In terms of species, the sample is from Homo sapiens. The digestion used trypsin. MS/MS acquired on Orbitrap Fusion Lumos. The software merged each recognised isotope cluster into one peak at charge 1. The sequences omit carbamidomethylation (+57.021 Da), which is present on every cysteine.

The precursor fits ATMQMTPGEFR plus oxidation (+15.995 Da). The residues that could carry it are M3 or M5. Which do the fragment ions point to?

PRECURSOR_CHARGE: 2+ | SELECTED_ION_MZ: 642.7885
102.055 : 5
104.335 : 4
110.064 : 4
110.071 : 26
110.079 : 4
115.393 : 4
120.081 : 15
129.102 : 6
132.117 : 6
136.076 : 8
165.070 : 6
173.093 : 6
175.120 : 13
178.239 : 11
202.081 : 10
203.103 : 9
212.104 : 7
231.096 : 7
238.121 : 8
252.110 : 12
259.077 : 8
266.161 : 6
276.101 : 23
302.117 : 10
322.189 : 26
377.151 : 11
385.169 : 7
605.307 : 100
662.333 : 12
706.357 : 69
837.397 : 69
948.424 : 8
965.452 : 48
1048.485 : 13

There is a fit between y7 at 837.397 and y8 at 965.452 and M3, and none between y7 at 837.397 and y8 at 965.452 and M5. Answer: M3 (ATM(+15.99)QMTPGEFR).

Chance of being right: 99%
Annotated peaks: y5 = 605.307; y6 = 706.357; y7 = 837.397; y8 = 965.452; y2 = 322.189; internal M(+15.99)Q = 276.101; F immonium = 120.081; y1 = 175.120; internal TM(+15.99)Q = 377.151; b3-H2O = 302.117; y8-NH3 = 948.424; b2 = 173.093; E immonium = 102.055